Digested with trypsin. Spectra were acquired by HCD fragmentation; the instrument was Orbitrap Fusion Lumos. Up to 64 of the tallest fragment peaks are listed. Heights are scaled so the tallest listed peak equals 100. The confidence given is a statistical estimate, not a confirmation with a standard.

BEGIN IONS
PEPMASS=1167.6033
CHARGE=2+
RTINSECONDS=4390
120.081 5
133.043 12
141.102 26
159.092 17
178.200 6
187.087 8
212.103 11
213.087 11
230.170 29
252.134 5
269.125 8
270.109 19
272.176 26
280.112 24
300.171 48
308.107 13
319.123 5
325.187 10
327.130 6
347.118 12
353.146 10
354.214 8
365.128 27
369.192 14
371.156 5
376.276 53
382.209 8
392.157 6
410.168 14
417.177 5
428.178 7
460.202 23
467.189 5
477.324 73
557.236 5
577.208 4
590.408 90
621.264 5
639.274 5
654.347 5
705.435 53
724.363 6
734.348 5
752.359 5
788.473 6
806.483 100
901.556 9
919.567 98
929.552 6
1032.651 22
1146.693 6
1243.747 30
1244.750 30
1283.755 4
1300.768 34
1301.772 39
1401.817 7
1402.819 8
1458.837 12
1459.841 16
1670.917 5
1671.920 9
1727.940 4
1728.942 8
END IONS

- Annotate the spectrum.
  y(1) +K[TMT6plex]	376.276
y(2) +T	477.324
y(3) +I	590.408
y(4) +D	705.435
y(5) +T	806.483
y(6) +L	919.567
y(7) +I	1032.651
y(8) +N	1146.693
y(9) +P	1243.747
y(10) +G	1300.768
y(11) +T	1401.817
y(12) +G	1458.837
y(14) +PD	1670.917
y(15) +G	1727.940
b(2) +IW	300.171
b(3) +C[Carbamidomethyl]	460.202
y(5)-H2O	788.473
y(6)-H2O	901.556
a(2)	272.176
internal PN	212.103
internal PD	213.087
internal GPN	269.125
internal GPD	270.109
internal C[Carbamidomethyl]F-CO	280.112
internal C[Carbamidomethyl]F	308.107
internal WC[Carbamidomethyl]-CO	319.123
internal PNI	325.187
internal GPDG	327.130
internal WC[Carbamidomethyl]	347.118
internal C[Carbamidomethyl]FG	365.128
internal PDGT	371.156
internal GPNI	382.209
internal FGPD	417.177
internal PDGTG	428.178
internal PNILTD	654.347
imm(F)	120.081
imm(C(cam))	133.043
imm(W)	159.092
whole tag	230.170
y(9) 13C	1244.750
y(10) 13C	1301.772
y(11) 13C	1402.819
y(12) 13C	1459.841
y(15) 13C	1728.942

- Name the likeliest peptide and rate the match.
  IWC[Carbamidomethyl]FGPDGTGPNILTDITK[TMT6plex]
Est. probability: 99%
Close rivals: none

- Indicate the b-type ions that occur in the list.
  b2 and b3.

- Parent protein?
  Elongation factor 2 (Eef2, P58252), residues 649 to 667.

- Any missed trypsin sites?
  No missed sites.